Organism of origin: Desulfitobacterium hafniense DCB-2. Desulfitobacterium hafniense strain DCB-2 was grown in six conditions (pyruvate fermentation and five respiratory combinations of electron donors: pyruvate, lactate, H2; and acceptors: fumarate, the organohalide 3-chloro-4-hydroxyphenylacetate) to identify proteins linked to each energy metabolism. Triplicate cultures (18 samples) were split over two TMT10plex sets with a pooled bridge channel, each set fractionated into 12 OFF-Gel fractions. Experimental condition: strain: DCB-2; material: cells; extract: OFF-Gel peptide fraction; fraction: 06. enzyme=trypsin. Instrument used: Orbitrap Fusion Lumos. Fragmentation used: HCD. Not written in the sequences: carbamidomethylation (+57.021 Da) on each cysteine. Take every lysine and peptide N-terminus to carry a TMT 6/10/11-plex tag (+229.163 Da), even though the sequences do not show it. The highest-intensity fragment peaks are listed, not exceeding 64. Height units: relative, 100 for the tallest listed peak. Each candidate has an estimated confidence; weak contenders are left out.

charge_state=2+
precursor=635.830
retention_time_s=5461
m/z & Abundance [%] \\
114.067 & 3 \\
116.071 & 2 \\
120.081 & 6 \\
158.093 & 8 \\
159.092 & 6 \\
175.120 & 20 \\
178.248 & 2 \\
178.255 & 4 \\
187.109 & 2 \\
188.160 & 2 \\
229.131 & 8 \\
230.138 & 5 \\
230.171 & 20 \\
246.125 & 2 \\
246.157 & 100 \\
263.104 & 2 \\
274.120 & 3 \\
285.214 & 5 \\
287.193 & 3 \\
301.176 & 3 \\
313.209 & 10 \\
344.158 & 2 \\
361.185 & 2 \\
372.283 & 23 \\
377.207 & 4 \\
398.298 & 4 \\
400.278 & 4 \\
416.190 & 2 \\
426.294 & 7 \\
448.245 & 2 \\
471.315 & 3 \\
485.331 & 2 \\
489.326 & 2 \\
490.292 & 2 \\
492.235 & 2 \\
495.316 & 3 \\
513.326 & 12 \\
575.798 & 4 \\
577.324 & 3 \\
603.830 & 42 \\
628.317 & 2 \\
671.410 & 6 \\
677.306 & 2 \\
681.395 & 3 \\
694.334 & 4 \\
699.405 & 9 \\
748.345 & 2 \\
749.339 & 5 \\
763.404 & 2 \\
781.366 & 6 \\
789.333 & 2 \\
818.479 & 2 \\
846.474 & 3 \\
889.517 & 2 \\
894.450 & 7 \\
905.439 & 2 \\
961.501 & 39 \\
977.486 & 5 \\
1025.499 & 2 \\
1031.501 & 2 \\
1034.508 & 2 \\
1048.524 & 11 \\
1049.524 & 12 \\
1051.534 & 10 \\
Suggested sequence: M[Oxidation]ISWFDAR - very high
Chemical formula: C55[13C]4H88N13[15N]O15S
Monoisotopic mass: 1269.6379 Da
Matched intensity: 66%
Bonds covered: 7 of 7
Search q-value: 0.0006
Organism: Desulfitobacterium hafniense
Neutral mass: 1269.645 Da
Order taken from the database: none
Annotated peaks:
m/z 175.120: y1
m/z 246.157: y2
m/z 361.185: y3
m/z 694.334: y5
m/z 781.366: y6
m/z 894.450: y7
m/z 377.207: b1
m/z 490.292: b2
m/z 577.324: b3
m/z 763.404: b4
m/z 1025.499: b6
m/z 158.093: y1-NH3
m/z 229.131: y2-NH3
m/z 344.158: y3-NH3
m/z 677.306: y5-NH3
m/z 426.294: b2-CH4SO
m/z 513.326: b3-CH4SO
m/z 699.405: b4-CH4SO
m/z 846.474: b5-CH4SO
m/z 961.501: b6-CH4SO
m/z 603.830: precursor-CH4SO++
m/z 120.081: F immonium
m/z 159.092: W immonium
m/z 230.171: cleaved tag